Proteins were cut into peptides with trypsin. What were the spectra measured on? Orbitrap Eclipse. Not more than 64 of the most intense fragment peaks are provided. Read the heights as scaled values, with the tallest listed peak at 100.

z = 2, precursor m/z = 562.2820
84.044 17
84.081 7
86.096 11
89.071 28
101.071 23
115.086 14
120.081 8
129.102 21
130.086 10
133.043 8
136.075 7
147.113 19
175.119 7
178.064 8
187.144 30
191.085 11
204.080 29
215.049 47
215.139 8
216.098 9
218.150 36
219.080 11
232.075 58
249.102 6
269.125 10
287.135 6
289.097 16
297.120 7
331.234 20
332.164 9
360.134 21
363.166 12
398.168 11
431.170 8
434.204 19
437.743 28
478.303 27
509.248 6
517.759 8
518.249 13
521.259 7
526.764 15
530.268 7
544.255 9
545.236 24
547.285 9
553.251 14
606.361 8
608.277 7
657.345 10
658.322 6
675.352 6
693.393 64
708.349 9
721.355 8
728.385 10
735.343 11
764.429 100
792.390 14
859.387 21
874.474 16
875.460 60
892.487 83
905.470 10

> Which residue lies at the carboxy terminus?
K = lysine.

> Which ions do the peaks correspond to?
- y1, 147.11
- y2, 218.15
- y3, 331.23
- y4, 478.30
- y5, 606.36
- y6, 693.39
- y7, 764.43
- y8, 892.49
- y9^2, 526.76
- b2, 232.08
- b3, 360.13
- b4, 431.17
- y1-18, 129.10
- y1-17, 130.09
- y8-18, 874.47
- y8-17, 875.46
- y8-18^2, 437.74
- y9-18^2, 517.76
- y9-17^2, 518.25
- a2, 204.08
- internal SQ, 216.10
- internal QAS-18, 269.13
- internal QAS, 287.14
- internal C(cam)Q, 289.10
- internal SQF, 363.17
- internal ASQF, 434.20
- imm(Q-17), 84.04
- imm(K-17), 84.08
- imm(L/I), 86.10
- imm(Q), 101.07
- imm(F), 120.08
- imm(C(cam)), 133.04

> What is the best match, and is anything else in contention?
AC(cam)QASQFIAK
Certainty: 0.99

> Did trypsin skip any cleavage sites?
Count: 0.

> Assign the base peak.
m/z 764.429, ion y7, the last 7 residues (ASQFIAK), charge 1+.

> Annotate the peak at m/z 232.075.
Ion b2 is the peak at m/z 232.075: the first 2 residues (AC), charge 1+.

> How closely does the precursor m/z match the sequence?
The computed m/z is 562.2819; the error is therefore +0.2 ppm.